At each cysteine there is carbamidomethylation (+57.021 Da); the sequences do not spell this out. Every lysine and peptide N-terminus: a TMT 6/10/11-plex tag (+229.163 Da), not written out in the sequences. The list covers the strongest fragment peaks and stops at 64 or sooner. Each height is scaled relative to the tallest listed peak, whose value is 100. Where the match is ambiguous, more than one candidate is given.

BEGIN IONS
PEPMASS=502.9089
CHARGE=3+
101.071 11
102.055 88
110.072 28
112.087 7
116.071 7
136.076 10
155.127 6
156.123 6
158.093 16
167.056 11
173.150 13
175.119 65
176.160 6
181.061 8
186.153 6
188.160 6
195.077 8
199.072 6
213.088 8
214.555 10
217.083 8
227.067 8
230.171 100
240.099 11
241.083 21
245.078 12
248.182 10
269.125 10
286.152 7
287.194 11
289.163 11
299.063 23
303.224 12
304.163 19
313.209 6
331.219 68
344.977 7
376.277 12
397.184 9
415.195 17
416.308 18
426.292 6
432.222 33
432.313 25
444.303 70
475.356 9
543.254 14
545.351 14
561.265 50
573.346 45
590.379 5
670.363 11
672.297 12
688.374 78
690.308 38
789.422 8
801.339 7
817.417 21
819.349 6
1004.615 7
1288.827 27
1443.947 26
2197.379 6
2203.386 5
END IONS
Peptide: TLEDEEEQER - 99%
Formula: C58[13C]4H100N15[15N]O27
Monoisotopic mass: 1505.7048 Da
Mass error: +0.0 ppm
Intensity explained: 70%
Backbone bonds with an ion: 9 of 9
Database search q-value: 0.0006
From protein: Ladinin-1 (LAD1, O00515)
Protein positions: 19-28
Measured neutral mass: 1505.705 Da
Matched peaks: 101.071 imm. Q; 102.055 imm. E; 112.087 imm. R-NH3; 158.093 y1-NH3; 175.119 y1; 217.083 internal ED-CO; 227.067 internal ED-H2O; 230.171 intact tag; 245.078 internal ED; 286.152 y2-H2O; 303.224 a1; 304.163 y2; 331.219 b1; 415.195 y3-NH3; 416.308 a2; 426.292 b2-H2O; 432.222 y3; 444.303 b2; 543.254 y4-H2O; 545.351 a3; 561.265 y4; 573.346 b3; 670.363 b4-H2O; 672.297 y5-H2O; 688.374 b4; 690.308 y5; 789.422 a5; 801.339 y6-H2O; 817.417 b5; 819.349 y6

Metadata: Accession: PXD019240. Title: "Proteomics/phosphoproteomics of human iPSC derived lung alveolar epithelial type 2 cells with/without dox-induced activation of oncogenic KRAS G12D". organism=Homo sapiens. Sample details: strain: iPSC line with NKX2-1 GFP and SFTPC tdTomato reporters; material: iPSC-derived alveolar epithelial type 2 cells; genotype: doxycycline-inducible KRAS G12D in AAVS1; extract: whole proteome; tmt mix: doxycycline vs vehicle. Peptides were produced with trypsin as the protease. The mass spectrometer was Q Exactive HF-X. Fragment peaks have been charge-reduced to 1+ wherever their charge could be determined.